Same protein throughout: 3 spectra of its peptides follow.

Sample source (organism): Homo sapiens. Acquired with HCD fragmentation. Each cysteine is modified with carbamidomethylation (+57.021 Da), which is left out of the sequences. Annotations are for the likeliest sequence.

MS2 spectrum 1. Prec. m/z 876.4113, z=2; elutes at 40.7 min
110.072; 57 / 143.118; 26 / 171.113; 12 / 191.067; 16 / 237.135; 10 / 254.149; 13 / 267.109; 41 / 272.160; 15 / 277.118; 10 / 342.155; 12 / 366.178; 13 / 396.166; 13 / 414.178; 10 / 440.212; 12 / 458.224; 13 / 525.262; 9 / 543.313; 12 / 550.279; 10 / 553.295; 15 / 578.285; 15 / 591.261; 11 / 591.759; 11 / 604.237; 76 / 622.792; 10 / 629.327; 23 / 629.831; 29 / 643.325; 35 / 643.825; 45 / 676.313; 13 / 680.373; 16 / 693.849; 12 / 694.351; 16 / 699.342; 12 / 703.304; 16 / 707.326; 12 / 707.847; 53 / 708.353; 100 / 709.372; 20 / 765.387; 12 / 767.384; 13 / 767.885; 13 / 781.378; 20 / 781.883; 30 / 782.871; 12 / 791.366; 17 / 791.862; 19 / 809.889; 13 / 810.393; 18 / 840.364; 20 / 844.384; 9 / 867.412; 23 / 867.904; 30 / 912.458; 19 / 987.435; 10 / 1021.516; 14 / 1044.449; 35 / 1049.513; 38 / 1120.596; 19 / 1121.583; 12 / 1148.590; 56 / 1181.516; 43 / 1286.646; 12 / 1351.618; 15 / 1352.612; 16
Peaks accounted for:
604.237: y5
110.072: Imm-H
1148.590: b11
707.847: b13^2
643.825: b12^2 13C
1181.516: y10
267.109: internal-HE
1049.513: b10
1044.449: y9
643.325: b12^2
867.904: precursor-NH3^2
781.883: b14^2 13C
143.118: a2
867.412: precursor-H2O^2
781.378: b14^2
840.364: y7
1120.596: a11
912.458: b9
791.862: y14^2 13C
810.393: b15^2 13C
791.366: y14^2
191.067: y2
1352.612: y12 13C
703.304: y6
1351.618: y12
272.160: b3
553.295: b6-H2O
1021.516: a10
396.166: internal-HEF-H2O
254.149: b3-H2O
458.224: b5
676.313: y12^2
809.889: b15^2
366.178: internal-VHE
440.212: b5-H2O
342.155: internal-HGF
171.113: b2
765.387: b8
591.759: y10^2 13C
591.261: y10^2
237.135: internal-HV
277.118: internal-EF
414.178: internal-HEF
987.435: y8
525.262: b10^2
Proposed peptide: GLTEGLHGFHVHEFGD (firm)

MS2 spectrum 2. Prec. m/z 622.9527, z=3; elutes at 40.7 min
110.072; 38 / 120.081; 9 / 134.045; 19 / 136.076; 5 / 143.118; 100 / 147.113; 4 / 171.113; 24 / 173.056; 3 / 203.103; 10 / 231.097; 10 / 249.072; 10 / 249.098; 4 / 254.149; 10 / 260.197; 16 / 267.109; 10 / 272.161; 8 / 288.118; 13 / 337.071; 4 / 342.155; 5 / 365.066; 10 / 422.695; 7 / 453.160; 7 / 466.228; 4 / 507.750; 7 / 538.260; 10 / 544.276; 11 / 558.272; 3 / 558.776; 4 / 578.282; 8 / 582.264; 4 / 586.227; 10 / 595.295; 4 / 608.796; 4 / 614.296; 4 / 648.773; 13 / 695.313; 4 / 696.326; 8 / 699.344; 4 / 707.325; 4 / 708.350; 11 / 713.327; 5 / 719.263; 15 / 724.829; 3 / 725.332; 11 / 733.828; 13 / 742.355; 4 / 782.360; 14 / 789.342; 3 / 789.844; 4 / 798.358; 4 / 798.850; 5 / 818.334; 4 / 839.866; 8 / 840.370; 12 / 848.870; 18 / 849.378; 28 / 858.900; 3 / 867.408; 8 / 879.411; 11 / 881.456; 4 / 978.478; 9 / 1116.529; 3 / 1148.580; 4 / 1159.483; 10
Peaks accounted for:
143.118: a2
110.072: Imm-H
849.378: y15^2 13C
171.113: b2
134.045: y1
848.870: y15^2
719.263: y6
648.773: y11^2
288.118: internal-TEG
733.828: y13^2
840.370: y15-H2O^2 13C
1159.483: y10
254.149: b3-H2O
231.097: internal-TE
267.109: internal-HE
203.103: internal-TE-CO
249.072: y2
120.081: Imm-F
839.866: y15-H2O^2
272.161: b3
867.408: b16^2
453.160: y4
342.155: internal-HGF
789.844: y14-NH3^2
1148.580: b11
249.098: internal-HE-H2O
818.334: y7
173.056: internal-GD
789.342: y14-H2O^2
724.829: y13-H2O^2
Proposed peptide: GLTEGLHGFHVHEFGDN(deam) (firm)

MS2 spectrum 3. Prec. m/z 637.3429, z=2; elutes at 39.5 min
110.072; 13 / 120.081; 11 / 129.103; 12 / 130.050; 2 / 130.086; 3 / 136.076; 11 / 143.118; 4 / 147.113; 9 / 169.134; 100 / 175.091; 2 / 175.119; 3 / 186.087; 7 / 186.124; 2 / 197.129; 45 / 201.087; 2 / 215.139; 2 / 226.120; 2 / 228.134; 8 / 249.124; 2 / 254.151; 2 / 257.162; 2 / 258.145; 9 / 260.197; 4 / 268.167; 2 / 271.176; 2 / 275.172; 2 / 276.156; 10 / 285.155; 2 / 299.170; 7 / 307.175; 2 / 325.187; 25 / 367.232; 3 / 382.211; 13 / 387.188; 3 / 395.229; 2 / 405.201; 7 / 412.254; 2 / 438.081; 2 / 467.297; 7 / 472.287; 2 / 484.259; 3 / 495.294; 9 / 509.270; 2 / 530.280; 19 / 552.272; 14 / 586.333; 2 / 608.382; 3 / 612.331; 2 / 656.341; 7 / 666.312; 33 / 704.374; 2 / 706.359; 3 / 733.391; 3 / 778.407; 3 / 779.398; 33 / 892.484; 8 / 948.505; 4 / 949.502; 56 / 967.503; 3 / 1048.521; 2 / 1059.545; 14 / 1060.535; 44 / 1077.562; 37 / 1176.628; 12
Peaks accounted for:
169.134: a2
949.502: y8
197.129: b2
1060.535: y9-NH3
1077.562: y9
666.312: y5
779.398: y6
325.187: b3
530.280: y9-H2O^2
552.272: y4
1059.545: y9-H2O
382.211: b4
1176.628: y10
129.103: y1-H2O
120.081: Imm-F
276.156: y2
258.145: y2-H2O
147.113: y1
495.294: b5
228.134: internal-VQ
892.484: y7
299.170: internal-QGI
467.297: a5
186.087: internal-QG
405.201: y3
130.086: y1-NH3
387.188: y3-H2O
608.382: b6
285.155: internal-VQG
412.254: internal-QGII
307.175: b3-H2O
Proposed peptide: PVQGIINFEQ(deam)K (firm)

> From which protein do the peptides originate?
Superoxide dismutase [Cu-Zn] (SOD1, P00441).

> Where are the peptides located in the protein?
PVQGIINFEQK (14-24), GLTEGLHGFHVHEFGD (38-53), GLTEGLHGFHVHEFGDN (38-54).

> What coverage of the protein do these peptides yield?
28 of 154 residues (18%).